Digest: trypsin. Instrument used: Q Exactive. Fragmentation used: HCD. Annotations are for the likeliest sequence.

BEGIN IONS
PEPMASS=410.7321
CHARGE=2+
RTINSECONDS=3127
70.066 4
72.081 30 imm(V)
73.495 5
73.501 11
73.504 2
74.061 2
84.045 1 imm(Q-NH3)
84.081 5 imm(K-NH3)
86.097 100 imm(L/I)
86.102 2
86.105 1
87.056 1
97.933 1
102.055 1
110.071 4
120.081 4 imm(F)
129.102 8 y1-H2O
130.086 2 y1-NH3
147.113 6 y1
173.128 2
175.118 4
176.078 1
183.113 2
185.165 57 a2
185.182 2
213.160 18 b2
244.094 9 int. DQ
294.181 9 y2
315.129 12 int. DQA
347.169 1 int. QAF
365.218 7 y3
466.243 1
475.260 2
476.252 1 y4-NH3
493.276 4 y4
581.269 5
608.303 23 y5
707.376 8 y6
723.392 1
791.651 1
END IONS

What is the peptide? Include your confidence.
LVDQAFK [secure, 99%]

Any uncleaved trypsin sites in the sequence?
Count: 0.

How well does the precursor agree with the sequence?
Theoretical m/z 410.7318; mass error +0.7 ppm.